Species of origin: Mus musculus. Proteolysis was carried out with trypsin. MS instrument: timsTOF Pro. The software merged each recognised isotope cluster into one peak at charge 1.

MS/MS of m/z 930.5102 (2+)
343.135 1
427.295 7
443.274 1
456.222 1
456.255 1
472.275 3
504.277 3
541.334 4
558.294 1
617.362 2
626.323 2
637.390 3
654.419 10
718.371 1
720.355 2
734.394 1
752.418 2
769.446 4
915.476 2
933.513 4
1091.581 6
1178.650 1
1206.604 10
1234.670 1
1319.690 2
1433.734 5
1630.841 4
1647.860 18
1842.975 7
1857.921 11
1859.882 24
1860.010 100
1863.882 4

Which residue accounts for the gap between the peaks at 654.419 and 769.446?
That is a gap of 115.027, so it matches aspartate (D) (residue mass 115.027).

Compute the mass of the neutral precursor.
It comes to 1859.006 Da, via (m/z − 1.00728) × 2.

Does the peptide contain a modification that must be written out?
Yes. Present: hydroxyisobutyrylation on K3.

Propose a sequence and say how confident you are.
LVK[hydroxyisobutyryl]NIDYPVDLEISR 90%

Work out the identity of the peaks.
504.277 = y4, 617.362 = y5, 1091.581 = y9, 1206.604 = y10, 1319.690 = y11, 1433.734 = y12, 1647.860 = y13, 427.295 = b3, 541.334 = b4, 654.419 = b5, 769.446 = b6, 1630.841 = y13-NH3, 637.390 = b5-NH3, 752.418 = b6-NH3, 915.476 = b7-NH3, 734.394 = b12-H2O²⁺, 1860.010 = prec

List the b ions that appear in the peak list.
b3, b4, b5 and b6.